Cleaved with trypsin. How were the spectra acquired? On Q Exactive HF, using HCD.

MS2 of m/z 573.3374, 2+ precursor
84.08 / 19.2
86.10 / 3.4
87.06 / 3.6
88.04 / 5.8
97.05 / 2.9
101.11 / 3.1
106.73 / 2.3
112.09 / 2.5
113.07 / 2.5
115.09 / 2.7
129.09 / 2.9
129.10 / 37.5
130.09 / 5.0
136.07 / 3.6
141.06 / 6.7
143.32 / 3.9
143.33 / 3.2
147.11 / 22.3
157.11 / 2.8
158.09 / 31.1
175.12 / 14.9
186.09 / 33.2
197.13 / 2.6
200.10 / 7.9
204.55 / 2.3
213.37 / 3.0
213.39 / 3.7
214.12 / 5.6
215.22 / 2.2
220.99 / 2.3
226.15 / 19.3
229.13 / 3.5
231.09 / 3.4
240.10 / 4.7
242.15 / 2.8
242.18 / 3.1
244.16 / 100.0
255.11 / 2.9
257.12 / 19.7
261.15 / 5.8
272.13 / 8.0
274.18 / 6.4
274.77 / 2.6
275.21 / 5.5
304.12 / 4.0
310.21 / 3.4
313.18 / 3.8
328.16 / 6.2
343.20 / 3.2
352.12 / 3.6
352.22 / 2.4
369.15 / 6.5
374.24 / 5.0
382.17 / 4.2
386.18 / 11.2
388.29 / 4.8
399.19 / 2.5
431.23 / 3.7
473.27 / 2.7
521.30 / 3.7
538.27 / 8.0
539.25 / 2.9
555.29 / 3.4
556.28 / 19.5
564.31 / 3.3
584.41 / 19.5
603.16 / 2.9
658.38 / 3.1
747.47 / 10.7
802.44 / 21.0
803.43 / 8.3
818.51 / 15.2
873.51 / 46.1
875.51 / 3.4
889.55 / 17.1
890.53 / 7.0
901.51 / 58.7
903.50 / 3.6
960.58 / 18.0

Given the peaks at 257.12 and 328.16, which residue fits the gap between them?
The step is 71.04; alanine (A) has residue mass 71.04 and matches it.

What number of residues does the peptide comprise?
11 residues in total.

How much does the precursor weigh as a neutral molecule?
Take the m/z, subtract 1.00728, multiply what remains by 2, and you get 1144.660 Da.

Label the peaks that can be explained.
147.11: y1 +K
275.21: y2 +K
388.29: y3 +I
584.41: y5 +PV
747.47: y6 +Y
374.24: y6++
818.51: y7 +A
889.55: y8 +A
960.58: y9 +A
186.09: b2 +NA
257.12: b3 +A
328.16: b4 +A
399.19: b5 +A
129.10: y1-H2O
130.09: y1-NH3
240.10: b3-NH3
382.17: b5-NH3
87.06: a1
158.09: a2
229.13: a3
214.12: internal-AAA
310.21: internal-PVI
431.23: internal-AYPV
84.08: imm(K-NH3)
86.10: imm(L/I)
101.11: imm(K)
136.07: imm(Y)

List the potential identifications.
1) NAAAAYPVIKK (confident)

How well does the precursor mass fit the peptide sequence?
The theoretical m/z is 573.3375, which gives an error of -0.2 ppm.

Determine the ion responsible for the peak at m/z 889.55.
That peak, m/z 889.55, is y8: the last 8 residues (AAYPVIKK), charge 1+.

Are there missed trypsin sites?
Yes, 1; the enzyme did not cut after K10.

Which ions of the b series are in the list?
b2, b3, b4 and b5.